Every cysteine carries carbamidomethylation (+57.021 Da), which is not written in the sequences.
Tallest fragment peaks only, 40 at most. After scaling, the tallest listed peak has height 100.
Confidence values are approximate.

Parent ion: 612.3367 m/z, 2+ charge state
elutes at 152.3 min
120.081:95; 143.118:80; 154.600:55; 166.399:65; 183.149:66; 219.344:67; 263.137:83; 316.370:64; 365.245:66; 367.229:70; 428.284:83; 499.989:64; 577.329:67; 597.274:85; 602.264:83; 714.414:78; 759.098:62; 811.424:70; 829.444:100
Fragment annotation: 428.284 y4; 714.414 y7; 829.444 y8; 811.424 y8-H2O
First choice: [Gln->pyro-Glu]-QLGLDTANPIAK, probability 0.90
Mods: cyclisation to pyroglutamate on the N-terminus
Chemical formula: C54H90N14O18
Matched intensity: 24%
Backbone bonds with an ion: 3 of 11
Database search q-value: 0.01
Taxon: Physcomitrium patens
Measured neutral mass: 1222.659 Da
Stretches of unproven order: Q1-L4, T6-N8, P9-K12

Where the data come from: The sample was prepared from Physcomitrium patens. The sample: material: protonema; treatment: high light; time: 1 h; mixed genotypes: wild type background (plastid roGFP2 sensor line) and gr1 knockout. The proteins were cleaved with trypsin. Fragment spectra were generated by HCD and measured on Q Exactive.